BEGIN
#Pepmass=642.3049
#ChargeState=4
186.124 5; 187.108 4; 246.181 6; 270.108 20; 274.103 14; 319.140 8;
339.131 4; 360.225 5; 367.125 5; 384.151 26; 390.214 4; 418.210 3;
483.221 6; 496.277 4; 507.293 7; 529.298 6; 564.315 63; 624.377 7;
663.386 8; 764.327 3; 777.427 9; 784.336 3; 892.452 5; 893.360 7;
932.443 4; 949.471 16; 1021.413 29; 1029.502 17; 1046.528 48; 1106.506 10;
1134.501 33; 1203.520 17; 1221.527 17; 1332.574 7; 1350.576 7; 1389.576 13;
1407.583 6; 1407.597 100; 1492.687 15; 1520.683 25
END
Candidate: [Carbamyl]-SVEMHHEQLSEGLPGDNVGFNVK
P(correct): 80%
Fragment assignments: 246.181 (y2 +VK), 360.225 (y3 +N), 507.293 (y4 +F), 564.315 (y5 +G), 663.386 (y6 +V), 777.427 (y7 +N), 892.452 (y8 +D), 949.471 (y9 +G), 1046.528 (y10 +P), 893.360 (b7), 1021.413 (b8 +Q), 1134.501 (b9 +L), 1221.527 (b10 +S), 1350.576 (b11 +E), 1407.597 (b12 +G), 1520.683 (b13 +L), 932.443 (y9-NH3), 1029.502 (y10-NH3), 1203.520 (b10-H2O), 1332.574 (b11-H2O), 1389.576 (b12-H2O), 1106.506 (a9), 1492.687 (a13), 270.108 (internal-PGD), 274.103 (internal-SEG), 319.140 (internal-GFN), 384.151 (internal-PGDN), 418.210 (internal-NVGF), 483.221 (internal-PGDNV)

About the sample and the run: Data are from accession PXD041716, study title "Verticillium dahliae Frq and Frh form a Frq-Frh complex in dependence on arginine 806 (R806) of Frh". The sample was prepared from Verticillium dahliae JR2. The sample: strain: JR2; material: mycelium; medium: simulated xylem medium; time: 2 days; extract: GFP pull-down eluate. The sample was digested using trypsin. The spectra were recorded on Q Exactive HF. Where isotope peaks gave a fragment's charge, it was converted to its singly charged m/z.